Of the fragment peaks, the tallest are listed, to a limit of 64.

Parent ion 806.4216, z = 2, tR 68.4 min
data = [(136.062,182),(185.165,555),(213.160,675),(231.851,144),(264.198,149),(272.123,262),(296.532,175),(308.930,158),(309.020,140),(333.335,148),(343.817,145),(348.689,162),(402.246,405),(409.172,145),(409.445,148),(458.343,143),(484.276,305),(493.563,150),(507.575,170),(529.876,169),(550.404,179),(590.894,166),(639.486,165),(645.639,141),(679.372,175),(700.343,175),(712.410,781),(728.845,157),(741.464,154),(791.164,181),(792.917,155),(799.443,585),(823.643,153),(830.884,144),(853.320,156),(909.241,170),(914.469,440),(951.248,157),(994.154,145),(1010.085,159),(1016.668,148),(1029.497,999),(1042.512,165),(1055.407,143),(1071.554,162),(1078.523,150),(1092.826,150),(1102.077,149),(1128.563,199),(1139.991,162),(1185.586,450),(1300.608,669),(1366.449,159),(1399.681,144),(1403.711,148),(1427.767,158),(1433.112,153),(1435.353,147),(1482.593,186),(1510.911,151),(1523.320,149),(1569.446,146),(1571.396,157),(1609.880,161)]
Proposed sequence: LVVDGVDDSPNVQVR (0.99)
Calculated monoisotopic mass: 1610.8264 Da
From protein: CBM20 domain-containing protein (CHLRE_09g415600v5, A0A2K3DFZ3)
Position in protein: 106-120
Measured neutral mass: 1610.829 Da
Ion assignments: 185.17 a2, 213.16 b2, 272.12 internal VDG, 402.25 y3, 484.28 b5, 700.34 y13 2+, 712.41 y6, 799.44 y7, 914.47 y8, 1029.50 y9, 1128.56 y10, 1185.59 y11, 1300.61 y12, 1399.68 y13

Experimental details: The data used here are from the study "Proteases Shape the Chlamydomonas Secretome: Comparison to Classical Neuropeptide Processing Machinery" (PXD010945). Organism of origin: Chlamydomonas reinhardtii. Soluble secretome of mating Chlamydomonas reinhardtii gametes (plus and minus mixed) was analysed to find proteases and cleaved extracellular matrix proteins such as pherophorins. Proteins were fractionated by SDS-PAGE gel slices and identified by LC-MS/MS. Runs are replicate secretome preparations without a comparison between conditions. Conditions of this sample: material: soluble secretome of mating gametes; extract: SDS-PAGE gel slice, tryptic digest. The proteins underwent trypsin digestion. These spectra were measured on Orbitrap Fusion.